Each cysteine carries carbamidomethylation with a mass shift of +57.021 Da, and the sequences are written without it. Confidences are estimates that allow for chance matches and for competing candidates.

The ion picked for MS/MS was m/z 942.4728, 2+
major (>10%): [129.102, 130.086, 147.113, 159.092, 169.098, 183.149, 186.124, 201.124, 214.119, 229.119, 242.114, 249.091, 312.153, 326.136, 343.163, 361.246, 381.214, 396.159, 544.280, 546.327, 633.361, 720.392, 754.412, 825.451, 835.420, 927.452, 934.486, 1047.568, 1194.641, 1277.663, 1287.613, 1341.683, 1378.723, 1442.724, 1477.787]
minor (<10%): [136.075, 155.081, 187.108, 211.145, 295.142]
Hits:
#1 NVEVTM(+15.99)FIVDSSGQTLK - 99%
Theoretical neutral mass: 1882.9346 Da
Precursor error: -1.9 ppm
Explained intensity: 75%
Bond coverage: 13 of 16
Protein match: Dedicator of cytokinesis protein 4 (DOCK4, Q8N1I0)
Location: 423-439
Species: Homo sapiens
Matched peaks:
m/z 934.49: y9
m/z 214.12: b2
m/z 186.12: a2
m/z 343.16: b3
m/z 1194.64: y11
m/z 1378.72: y13-CH4SO
m/z 835.42: y8
m/z 1047.57: y10
m/z 720.39: y7
m/z 1442.72: y13
m/z 633.36: y6
m/z 546.33: y5
m/z 147.11: y1
m/z 249.09: internal TM(+15.99)
m/z 130.09: y1-NH3
m/z 1477.79: y14-CH4SO
m/z 396.16: internal TM(+15.99)F
m/z 361.25: y3
m/z 229.12: internal VE
m/z 201.12: internal VT
m/z 326.14: b3-NH3
m/z 129.10: y1-H2O
m/z 1341.68: y12

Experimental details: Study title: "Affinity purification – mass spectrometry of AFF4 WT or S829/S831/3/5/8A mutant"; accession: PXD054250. The sample was prepared from Homo sapiens. Sample details: strain: HEK293T; material: cells; treatment: insulin; dose: 100 nM; time: 30 min; extract: anti-FLAG immunoprecipitation. The digestion used trypsin. What were the spectra measured on? Orbitrap Fusion Lumos. Fragment m/z values are singly charged equivalents where a charge could be assigned, and as recorded otherwise.